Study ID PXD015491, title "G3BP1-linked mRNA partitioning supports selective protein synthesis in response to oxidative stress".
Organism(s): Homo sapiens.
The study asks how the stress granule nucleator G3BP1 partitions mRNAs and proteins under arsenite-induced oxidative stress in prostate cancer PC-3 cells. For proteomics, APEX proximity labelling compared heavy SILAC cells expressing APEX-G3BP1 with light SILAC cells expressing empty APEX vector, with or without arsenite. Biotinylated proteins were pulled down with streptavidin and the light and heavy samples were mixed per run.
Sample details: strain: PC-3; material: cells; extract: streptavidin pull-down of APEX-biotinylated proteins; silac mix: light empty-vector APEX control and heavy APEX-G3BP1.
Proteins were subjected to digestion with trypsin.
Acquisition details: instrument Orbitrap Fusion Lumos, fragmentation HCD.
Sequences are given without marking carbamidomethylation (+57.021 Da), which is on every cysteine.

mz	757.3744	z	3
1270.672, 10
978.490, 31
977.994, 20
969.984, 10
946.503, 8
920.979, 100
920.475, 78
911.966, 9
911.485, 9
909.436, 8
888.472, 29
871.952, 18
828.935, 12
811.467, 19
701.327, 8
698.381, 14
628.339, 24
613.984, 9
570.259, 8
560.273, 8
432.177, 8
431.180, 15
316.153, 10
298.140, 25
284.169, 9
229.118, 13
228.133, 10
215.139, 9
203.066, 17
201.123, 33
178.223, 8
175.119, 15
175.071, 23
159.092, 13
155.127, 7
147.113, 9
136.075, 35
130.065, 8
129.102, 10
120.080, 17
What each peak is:
- 120.080: F immonium
- 155.127: y1
- 175.071: a2
- 201.123: SL internal
- 203.066: b2
- 215.139: LT internal
- 229.118: LD internal
- 284.169: y2
- 298.140: b3-H2O
- 316.153: b3
- 431.180: b4
- 698.381: y6
- 811.467: y7
- 871.952: y15^2
- 888.472: y16-CH4SO^2
- 911.485: y16-H2O^2
- 911.966: y16-NH3^2
- 920.475: y16^2
- 920.979: y16^2 M+1
- 977.994: y17^2
- 978.490: y17^2 M+1
- 1270.672: y11
First choice: DSLDPSFTHAM(+15.99)QLLTAEIEK(+8.01) [0.90]
PTMs: oxidation on M11 and a heavy SILAC label on K20
Elemental formula: C92[13C]6H156N22[15N]2O35S
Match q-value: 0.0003
Protein: KH domain-containing, RNA-binding, signal transduction-associated protein 1 (KHDRBS1, Q07666)
Protein's organism: Homo sapiens